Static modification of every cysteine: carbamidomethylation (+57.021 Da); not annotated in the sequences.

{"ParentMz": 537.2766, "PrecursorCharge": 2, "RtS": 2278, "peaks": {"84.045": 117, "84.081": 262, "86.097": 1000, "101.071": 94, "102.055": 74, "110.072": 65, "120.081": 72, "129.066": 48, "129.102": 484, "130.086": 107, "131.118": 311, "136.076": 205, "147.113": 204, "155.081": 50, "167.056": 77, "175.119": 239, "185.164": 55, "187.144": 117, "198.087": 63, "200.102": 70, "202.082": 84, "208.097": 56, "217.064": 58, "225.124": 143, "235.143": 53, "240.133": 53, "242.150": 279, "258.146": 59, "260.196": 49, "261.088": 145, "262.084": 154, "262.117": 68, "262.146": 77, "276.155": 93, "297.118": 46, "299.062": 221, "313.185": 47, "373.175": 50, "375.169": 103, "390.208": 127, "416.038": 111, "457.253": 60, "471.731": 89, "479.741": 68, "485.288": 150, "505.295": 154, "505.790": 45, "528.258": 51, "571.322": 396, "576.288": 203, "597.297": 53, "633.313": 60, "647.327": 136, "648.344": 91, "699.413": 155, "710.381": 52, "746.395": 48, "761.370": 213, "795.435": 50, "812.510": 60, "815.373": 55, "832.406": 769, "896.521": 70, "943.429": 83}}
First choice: LQANAWQSR
Probability correct: 99%
PTMs: none | Monoisotopic mass: 1072.5414 Da | Backbone bonds with an ion: 6 of 8 | Protein: Major outer membrane protein OmpA (PBR_1963, D8DWD3) | Neutral mass: 1072.539 Da
Peaks accounted for: 84.045 (immonium Q-17) | 86.097 (immonium L/I) | 101.071 (immonium Q) | 175.119 (y1) | 225.124 (b2-17) | 242.150 (b2) | 313.185 (b3) | 390.208 (y3) | 471.731 (y8-18^2) | 576.288 (y4) | 647.327 (y5) | 761.370 (y6) | 815.373 (y7-17) | 832.406 (y7)

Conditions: Organism(s): Segatella baroniae B14. Sample conditions: strain: B14; material: cells; medium: M2-B. Digestion: trypsin. Tandem mass spectra were obtained on Q Exactive HF by means of HCD fragmentation.